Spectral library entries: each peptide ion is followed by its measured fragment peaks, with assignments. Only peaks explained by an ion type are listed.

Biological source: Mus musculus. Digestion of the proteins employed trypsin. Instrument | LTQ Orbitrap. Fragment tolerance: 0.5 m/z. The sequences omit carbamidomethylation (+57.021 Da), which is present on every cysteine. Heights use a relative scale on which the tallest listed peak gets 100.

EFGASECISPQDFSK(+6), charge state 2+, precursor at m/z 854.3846
474.29 5 b5-18
502.27 5 y4
603.12 5 b6-18
621.29 4 b6
716.34 6 y13^2+
727.38 38 y6
728.31 6 y6 13C
763.23 11 b7-18
796.35 5 y7-18
797.45 6 y7-17
814.36 100 y7
815.38 13 y7 13C
876.33 14 b8-18
894.27 19 b8
927.58 13 y8
981.41 6 b9
1087.54 18 y9
1088.48 4 y9 13C
1321.45 4 b12
1468.55 4 b13
Confidence in the match: almost certain, 99%

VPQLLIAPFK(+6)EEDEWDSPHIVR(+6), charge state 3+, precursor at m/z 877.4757
438.13 8 b4
508.45 17 y8^2+
534.21 6 b5-17
551.30 8 b5
627.20 30 y5
628.33 9 y5 13C
636.42 9 a6
664.44 18 b6
714.31 69 y6
715.28 18 y6 13C
735.38 22 b7
744.01 13 b13^2+
826.32 6 y13^2+
829.33 40 y7
830.49 16 y7 13C
948.75 91 y15^2+
959.23 21 b16^2+
974.85 6 y16-18^2+
984.13 71 y16^2+
1015.48 16 y8
1016.57 7 y8 13C
1040.61 100 y17^2+
1097.12 63 y18^2+
1119.45 11 b19^2+
1144.59 21 y9
1145.49 8 y9 13C
1153.83 41 y19^2+
1176.26 32 b20^2+
1218.04 22 y20^2+
1226.08 20 b21^2+
Confidence in the match: almost certain, 99%

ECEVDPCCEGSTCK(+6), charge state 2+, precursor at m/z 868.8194
272.14 5 b2-18
313.29 3 y2
401.26 14 b3-18
490.19 3 a4
500.27 16 b4-18
518.19 5 b4
552.78 14 y9^2+
558.29 5 y5
615.18 10 b5-18
633.32 8 b5
687.41 2 y6
804.48 7 y13^2+
847.38 7 y7
859.90 3 p-18^2+
1104.31 100 y9
1105.45 10 y9 13C
1218.46 10 b10-18
1219.46 62 y10
1220.57 4 y10 13C
1318.56 6 y11
Confidence in the match: almost certain, 99%

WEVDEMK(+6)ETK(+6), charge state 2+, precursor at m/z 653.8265
254.26 10 y2
316.12 17 b2
365.21 4 y3-18
383.29 6 y3
496.37 7 y8^2+
499.28 7 y4-18
530.22 5 b4
560.69 10 y9^2+
630.34 5 y5-18
645.07 100 p-18^2+
777.30 11 y6
874.41 4 y7-18
892.55 12 y7
973.34 4 y8-18
991.41 51 y8
1035.33 9 b8-18
1036.24 12 b8-17
1053.31 38 b8
1120.46 7 y9
1154.37 8 b9
Confidence in the match: almost certain, 99%

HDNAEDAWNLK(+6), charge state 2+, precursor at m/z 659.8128
253.21 26 b2
349.01 24 b3-18
380.38 9 y3
438.22 11 b4
566.42 9 y4
567.36 10 b5
637.27 49 y5
650.49 100 p-18^2+
665.14 7 b6-17
682.25 53 b6
752.50 13 y6
753.37 20 b7
881.32 11 y7
939.16 11 b8
952.40 21 y8
1049.54 6 y9-17
1053.30 38 b9
1054.10 9 b9 13C
1066.33 50 y9
1166.30 24 b10
1181.38 28 y10
Confidence in the match: almost certain, 99%